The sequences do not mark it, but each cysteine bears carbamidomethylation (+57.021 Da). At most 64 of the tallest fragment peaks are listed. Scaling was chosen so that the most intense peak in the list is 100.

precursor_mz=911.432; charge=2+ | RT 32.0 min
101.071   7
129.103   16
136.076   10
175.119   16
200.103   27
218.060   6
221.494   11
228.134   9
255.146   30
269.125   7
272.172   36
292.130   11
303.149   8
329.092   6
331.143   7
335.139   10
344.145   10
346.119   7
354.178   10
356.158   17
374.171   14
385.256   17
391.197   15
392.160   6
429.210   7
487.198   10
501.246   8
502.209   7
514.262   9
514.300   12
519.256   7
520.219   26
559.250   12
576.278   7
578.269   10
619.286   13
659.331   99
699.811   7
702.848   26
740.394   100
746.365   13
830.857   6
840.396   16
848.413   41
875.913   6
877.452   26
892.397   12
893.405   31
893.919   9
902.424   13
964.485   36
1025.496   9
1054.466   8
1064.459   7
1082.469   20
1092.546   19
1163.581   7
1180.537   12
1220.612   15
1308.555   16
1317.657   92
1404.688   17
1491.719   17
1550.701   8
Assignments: 101.07: Q immonium | 175.12: y1 | 200.10: b3 | 255.15: y2-NH3 | 272.17: y2 | 303.15: a4 | 331.14: b4 | 354.18: internal-PGAQ | 385.26: y3 | 487.20: b6-H2O | 514.30: y4 | 578.27: internal-PGAQSH | 659.33: y12++ | 702.85: y13++ | 740.39: y6 | 746.37: y14++ | 840.40: y16++ | 875.91: y17++ | 877.45: y7 | 902.42: p-H2O++ | 964.49: y8 | 1064.46: b12-H2O | 1082.47: b12 | 1092.55: y9 | 1163.58: y10 | 1220.61: y11 | 1308.56: b14 | 1317.66: y12 | 1404.69: y13 | 1491.72: y14 | 1550.70: b16
Call: AAGMSSPGAQSHPEELPR 99%
Modifications: none; Theoretical neutral mass: 1820.8475 Da; Bonds covered: 16 of 17; Protein match: Unconventional myosin-IXb (MYO9B, Q13459); Protein positions: 712-729; Species: Homo sapiens; Measured neutral mass: 1820.849 Da

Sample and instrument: The sample analysed here came from Homo sapiens. Protein cleavage by trypsin. Which fragmentation method? HCD.